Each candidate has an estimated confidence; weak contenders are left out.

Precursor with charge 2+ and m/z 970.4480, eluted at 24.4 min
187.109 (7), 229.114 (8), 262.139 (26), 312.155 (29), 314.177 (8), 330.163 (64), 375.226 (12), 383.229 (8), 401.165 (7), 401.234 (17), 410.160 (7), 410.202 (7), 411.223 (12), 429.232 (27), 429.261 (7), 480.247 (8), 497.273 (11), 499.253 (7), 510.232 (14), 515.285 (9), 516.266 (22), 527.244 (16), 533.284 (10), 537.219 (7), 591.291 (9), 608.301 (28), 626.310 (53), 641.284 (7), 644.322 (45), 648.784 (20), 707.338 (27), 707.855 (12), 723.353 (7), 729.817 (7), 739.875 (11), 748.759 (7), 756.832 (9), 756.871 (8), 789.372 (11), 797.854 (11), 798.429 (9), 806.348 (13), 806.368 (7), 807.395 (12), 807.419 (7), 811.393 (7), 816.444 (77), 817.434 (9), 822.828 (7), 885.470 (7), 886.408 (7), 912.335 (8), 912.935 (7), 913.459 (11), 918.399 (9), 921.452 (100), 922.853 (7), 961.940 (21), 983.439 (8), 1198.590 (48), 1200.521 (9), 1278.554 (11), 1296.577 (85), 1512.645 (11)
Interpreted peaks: 921.452 is precursor-H3PO4 2+ | 1296.577 is y11 | 816.444 is y7 | 330.163 is b3 | 626.310 is b6-H2O | 1198.590 is y11-H3PO4 | 644.322 is b6 | 312.155 is b3-H2O | 707.338 is y13-H3PO4 2+ | 429.232 is b4 | 262.139 is y2 | 516.266 is b5 | 961.940 is precursor-NH3 2+ | 648.784 is y11 2+ | 401.234 is a4 | 807.395 is y15-H3PO4 2+ | 411.223 is b4-H2O | 375.226 is y3 | 1278.554 is y11-H2O | 798.429 is y7-H2O | 591.291 is y5 | 229.114 is b2 | 756.871 is y14-H3PO4 2+ | 983.439 is y8 | 885.470 is y8-H3PO4 | 811.393 is b8-NH3 | 723.353 is b7-H2O
Hits: {"VETVSQPSES(+79.97)PKDTIDK": "firm, 99%"}
Modified residues: phosphorylation on S10
Precursor error: -0.5 ppm
Matched intensity: 69%
Backbone bonds with an ion: 10 of 16
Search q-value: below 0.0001
Protein match: Protein SCAF11 (SCAF11, Q99590)
Precursor neutral mass: 1938.881 Da

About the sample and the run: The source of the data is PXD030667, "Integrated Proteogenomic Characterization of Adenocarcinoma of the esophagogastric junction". The analysed material came from Homo sapiens. Peptides were produced with trypsin as the protease. MS instrument: autoflex.